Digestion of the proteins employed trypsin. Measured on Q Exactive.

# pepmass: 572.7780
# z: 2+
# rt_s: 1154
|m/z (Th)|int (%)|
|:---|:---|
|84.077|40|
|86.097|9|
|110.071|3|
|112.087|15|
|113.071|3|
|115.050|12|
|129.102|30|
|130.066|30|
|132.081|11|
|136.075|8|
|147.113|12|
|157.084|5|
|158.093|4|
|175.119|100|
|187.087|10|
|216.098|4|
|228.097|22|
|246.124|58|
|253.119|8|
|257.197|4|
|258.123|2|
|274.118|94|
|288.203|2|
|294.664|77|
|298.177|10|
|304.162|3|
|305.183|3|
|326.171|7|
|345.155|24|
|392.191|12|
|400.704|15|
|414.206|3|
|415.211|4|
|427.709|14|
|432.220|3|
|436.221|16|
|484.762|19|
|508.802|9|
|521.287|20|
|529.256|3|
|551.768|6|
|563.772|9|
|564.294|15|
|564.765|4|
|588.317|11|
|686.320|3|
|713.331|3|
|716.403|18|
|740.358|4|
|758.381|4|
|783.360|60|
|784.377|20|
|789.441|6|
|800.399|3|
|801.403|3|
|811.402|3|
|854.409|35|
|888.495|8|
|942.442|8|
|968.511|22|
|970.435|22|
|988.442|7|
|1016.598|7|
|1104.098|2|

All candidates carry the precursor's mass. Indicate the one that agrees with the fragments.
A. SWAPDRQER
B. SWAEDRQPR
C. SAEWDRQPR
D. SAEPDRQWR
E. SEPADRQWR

The answer is A. Matched b and y ions stand at 13 for A, 8 for B, 3 for C, 3 for D and 3 for E.

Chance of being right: 0.99
Peak assignments: 112.087 is Imm-R-NH3; 158.093 is y1-NH3; 175.119 is y1; 246.124 is a2; 258.123 is int(WA); 274.118 is b2; 294.664 is y4++; 304.162 is y2; 345.155 is b3; 392.191 is y6-NH3++; 400.704 is y6++; 414.206 is y3-H2O; 427.709 is y7-NH3++; 432.220 is y3; 436.221 is y7++; 529.256 is y8++; 563.772 is p-H2O++; 588.317 is y4; 686.320 is y5-NH3; 713.331 is b6; 800.399 is y6; 854.409 is y7-NH3; 942.442 is a8; 970.435 is b8